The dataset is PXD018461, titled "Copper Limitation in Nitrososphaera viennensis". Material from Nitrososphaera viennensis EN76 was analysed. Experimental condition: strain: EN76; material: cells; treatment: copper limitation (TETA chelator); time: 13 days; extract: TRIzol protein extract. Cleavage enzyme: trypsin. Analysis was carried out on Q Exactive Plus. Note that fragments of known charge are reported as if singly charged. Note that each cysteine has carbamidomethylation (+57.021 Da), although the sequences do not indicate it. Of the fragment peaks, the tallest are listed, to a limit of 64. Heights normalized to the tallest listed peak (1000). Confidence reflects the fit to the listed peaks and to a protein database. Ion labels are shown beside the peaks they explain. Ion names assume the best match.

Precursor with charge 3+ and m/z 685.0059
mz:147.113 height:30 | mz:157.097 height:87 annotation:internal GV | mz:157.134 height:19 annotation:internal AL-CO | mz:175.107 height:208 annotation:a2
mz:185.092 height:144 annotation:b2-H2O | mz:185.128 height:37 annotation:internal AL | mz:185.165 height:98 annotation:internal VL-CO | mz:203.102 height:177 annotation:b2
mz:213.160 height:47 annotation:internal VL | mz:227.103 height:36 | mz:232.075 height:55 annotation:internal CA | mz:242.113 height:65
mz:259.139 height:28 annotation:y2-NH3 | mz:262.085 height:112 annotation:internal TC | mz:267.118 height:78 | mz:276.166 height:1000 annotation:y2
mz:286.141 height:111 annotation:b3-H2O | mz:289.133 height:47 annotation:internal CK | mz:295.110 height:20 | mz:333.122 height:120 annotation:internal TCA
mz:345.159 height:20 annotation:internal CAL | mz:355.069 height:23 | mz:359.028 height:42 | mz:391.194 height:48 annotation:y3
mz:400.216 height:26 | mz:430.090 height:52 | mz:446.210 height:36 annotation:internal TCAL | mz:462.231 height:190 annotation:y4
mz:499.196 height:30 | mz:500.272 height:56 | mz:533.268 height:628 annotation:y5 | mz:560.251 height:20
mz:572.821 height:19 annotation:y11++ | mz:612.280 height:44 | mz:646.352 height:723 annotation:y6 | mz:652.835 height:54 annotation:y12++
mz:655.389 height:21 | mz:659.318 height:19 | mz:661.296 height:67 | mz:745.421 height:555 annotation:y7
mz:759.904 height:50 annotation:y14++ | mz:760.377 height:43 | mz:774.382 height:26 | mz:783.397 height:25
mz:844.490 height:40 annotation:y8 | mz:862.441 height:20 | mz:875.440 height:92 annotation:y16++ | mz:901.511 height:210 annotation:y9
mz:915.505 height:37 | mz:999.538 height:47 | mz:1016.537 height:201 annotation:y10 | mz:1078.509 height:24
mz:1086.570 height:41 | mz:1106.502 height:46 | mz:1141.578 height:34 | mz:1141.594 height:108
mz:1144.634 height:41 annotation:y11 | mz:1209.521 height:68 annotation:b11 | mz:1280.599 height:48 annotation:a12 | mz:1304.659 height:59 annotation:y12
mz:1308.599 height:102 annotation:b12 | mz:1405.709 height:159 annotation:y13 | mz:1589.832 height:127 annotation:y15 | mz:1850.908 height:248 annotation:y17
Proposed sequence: TTTCALTCKDGVVLAADTR, 99%
Molecular formula: C83H145N25O31S2; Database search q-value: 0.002; Observed mass: 2051.996 Da; Residues whose order the peaks leave open: T18-R19